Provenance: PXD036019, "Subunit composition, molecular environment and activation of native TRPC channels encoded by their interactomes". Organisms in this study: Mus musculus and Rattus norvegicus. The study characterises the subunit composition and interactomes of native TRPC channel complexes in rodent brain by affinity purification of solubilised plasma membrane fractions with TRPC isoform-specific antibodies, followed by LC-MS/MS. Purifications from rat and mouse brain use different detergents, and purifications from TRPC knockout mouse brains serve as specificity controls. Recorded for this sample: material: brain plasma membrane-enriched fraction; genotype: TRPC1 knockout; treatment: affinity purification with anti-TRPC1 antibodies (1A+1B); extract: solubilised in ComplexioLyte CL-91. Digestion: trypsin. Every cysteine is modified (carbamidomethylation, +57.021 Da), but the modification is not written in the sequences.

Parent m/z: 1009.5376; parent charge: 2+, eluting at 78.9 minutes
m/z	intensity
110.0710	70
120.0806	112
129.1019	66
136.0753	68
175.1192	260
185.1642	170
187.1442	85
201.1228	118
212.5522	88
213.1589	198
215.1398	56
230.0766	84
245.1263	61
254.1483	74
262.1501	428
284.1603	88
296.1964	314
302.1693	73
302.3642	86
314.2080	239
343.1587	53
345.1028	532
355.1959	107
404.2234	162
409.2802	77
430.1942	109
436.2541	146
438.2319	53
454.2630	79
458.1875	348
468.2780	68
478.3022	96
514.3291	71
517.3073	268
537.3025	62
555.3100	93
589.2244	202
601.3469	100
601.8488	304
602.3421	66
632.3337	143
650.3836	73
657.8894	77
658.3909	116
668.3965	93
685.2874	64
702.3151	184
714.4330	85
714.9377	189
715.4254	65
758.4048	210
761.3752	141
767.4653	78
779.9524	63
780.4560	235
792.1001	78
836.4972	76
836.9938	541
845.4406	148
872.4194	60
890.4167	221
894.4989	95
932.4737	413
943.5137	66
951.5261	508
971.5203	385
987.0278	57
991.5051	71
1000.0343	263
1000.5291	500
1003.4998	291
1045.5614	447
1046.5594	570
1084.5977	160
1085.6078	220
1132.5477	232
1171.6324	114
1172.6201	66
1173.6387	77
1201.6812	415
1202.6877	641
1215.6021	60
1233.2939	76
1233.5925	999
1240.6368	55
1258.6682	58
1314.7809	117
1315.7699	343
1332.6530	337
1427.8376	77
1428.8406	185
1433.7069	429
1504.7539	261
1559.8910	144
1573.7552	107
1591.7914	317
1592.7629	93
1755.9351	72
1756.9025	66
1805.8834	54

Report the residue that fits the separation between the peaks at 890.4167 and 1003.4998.
The spacing comes out at 113.0831. That corresponds to leucine or isoleucine (L/I), residue mass 113.0841.

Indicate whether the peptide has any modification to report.
No, none to report.

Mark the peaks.
175.1192 y1
404.2234 y4
517.3073 y5
632.3337 y6
761.3752 y7
890.4167 y8
1003.4998 y9
1132.5477 y10
1233.5925 y11
1332.6530 y12
1433.7069 y13
1504.7539 y14
1591.7914 y15
213.1589 b2
314.2080 b3
1573.7552 y15-H2O
296.1964 b3-H2O
409.2802 b4-H2O
668.3965 b7-H2O
767.4653 b8-H2O
185.1642 a2
1000.5291 prec-H2O^2
284.1603 int TLS-H2O
302.1693 int TLS

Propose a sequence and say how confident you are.
LVTLSATVTELEEDLGTAR
Confidence in the match: 99%

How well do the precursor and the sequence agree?
+1.4 ppm, based on a calculated m/z of 1009.5362.

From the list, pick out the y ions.
y1, y4, y5, y6, y7, y8, y9, y10, y11, y12, y13, y14 and y15.

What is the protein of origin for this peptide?
Liprin-alpha-4 (Ppfia4, Q91Z80, Rattus norvegicus), residues 107 to 125; number of other genes with the same peptide: 1.